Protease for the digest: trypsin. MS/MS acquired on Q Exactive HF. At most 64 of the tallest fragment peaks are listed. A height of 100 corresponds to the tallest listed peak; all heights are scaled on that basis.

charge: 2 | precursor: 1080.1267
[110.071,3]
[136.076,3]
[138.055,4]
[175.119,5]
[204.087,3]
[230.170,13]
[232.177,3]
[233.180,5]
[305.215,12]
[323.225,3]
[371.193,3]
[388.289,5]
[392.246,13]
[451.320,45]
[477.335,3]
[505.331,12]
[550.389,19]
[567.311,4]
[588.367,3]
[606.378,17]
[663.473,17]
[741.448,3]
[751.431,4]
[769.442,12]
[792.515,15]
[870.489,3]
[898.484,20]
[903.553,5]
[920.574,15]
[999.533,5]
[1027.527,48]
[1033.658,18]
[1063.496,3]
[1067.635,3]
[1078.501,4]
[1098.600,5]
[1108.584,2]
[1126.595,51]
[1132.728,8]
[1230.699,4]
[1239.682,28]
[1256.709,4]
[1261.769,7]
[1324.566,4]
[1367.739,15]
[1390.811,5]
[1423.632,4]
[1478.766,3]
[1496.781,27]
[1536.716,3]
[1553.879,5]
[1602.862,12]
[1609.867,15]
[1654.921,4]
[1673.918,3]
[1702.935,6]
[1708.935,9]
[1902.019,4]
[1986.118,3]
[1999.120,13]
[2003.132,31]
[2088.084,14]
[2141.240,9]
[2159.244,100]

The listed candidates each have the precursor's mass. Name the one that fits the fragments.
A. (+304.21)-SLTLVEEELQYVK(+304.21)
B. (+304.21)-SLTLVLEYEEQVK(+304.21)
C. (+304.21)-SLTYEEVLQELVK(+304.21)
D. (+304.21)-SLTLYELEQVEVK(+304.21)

Candidate C.

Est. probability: 99%
Annotated peaks: 136.076 Y immonium, 305.215 intact tag, 371.193 internal-LQE, 392.246 b1, 451.320 y1, 477.335 a2, 505.331 b2, 550.389 y2, 588.367 b3-18, 606.378 b3, 663.473 y3, 741.448 a4, 751.431 b4-18, 769.442 b4, 792.515 y4, 870.489 a5, 898.484 b5, 903.553 y5-17, 920.574 y5, 999.533 a6, 1027.527 b6, 1033.658 y6, 1098.600 a7, 1108.584 b7-18, 1126.595 b7, 1132.728 y7, 1239.682 b8, 1261.769 y8, 1367.739 b9, 1390.811 y9, 1478.766 b10-18, 1496.781 b10, 1553.879 y10, 1609.867 b11, 1654.921 y11, 1708.935 b12, 2159.244 precursor